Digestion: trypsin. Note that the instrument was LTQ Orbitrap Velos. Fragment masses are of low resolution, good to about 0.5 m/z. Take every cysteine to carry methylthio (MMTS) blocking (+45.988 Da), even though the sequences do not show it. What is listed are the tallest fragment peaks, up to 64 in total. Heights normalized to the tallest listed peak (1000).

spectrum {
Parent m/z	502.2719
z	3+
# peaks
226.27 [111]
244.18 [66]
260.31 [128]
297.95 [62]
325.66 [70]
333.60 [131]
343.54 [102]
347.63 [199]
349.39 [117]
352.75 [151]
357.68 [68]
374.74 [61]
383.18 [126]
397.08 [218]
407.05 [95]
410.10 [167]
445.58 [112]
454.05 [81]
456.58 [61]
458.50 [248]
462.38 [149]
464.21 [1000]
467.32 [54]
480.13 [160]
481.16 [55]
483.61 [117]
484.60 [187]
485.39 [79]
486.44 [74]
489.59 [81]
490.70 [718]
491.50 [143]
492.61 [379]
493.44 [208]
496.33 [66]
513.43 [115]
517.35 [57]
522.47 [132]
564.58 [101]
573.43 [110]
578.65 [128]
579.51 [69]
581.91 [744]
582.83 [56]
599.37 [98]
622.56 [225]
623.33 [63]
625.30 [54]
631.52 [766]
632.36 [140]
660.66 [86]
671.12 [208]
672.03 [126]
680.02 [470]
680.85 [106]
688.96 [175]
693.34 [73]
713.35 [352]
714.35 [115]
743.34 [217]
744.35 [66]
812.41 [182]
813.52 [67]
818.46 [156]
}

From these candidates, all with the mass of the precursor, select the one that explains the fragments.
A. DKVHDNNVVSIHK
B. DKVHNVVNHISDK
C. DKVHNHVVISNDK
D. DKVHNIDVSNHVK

DKVHNVVNHISDK, labeled B. For the b and y ions, the match counts are 10 for A, 23 for B, 10 for C and 10 for D.

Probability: 90%
Identified fragments:
- y(4), 462.38
- y(5) +H, 599.37
- y(6) +N, 713.35
- y(7) +V, 812.41
- y(7)++, 407.05
- y(8)++ +V, 456.58
- y(10)++ +HN, 581.91
- y(11)++ +V, 631.52
- y(12)+++ +K, 464.21
- b(4), 480.13
- b(6) +NV, 693.34
- b(9)++ +VNH, 522.47
- b(12)++ +ISD, 680.02
- y(9)++ or b(9)-H2O++, 513.43
- b(11)++ or y(11)-H2O++, 622.56
- prec-H2O+++, 496.33
- b(4) isotope, 481.16
- y(6) isotope, 714.35
- y(7) isotope, 813.52